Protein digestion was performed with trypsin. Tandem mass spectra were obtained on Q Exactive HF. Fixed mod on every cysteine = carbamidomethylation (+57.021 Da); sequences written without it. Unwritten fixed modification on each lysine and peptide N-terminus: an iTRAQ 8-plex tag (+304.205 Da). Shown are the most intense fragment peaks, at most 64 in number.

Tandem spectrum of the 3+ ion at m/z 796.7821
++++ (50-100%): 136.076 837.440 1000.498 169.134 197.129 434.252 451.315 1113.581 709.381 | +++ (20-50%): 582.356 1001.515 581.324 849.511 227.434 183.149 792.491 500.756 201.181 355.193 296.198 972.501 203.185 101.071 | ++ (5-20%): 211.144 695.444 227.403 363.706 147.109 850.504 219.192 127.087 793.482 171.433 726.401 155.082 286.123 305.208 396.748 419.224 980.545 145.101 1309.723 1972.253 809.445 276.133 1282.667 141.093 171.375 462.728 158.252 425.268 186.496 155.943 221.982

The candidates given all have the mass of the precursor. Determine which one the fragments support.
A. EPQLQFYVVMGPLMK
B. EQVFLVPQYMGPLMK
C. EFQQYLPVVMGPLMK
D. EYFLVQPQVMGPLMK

EFQQYLPVVMGPLMK, choice C.

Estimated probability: 99%
Ions assigned: imm(Q) = 101.071, int(GP-CO) = 127.087, imm(Y) = 136.076, int(GP) = 155.082, int(PV-CO) = 169.134, int(LP-CO) = 183.149, int(PV) = 197.129, int(LP) = 211.144, int(FQ) = 276.133, int(MGP) = 286.123, int(PVV) = 296.198, y4^2 = 396.748, b1 = 434.252, y1 = 451.315, b2 = 581.324, y2 = 582.356, y3 = 695.444, b3 = 709.381, y4 = 792.491, a4 = 809.445, b4 = 837.440, y5 = 849.511, a5 = 972.501, y6 = 980.545, b5 = 1000.498, b6 = 1113.581, b8 = 1309.723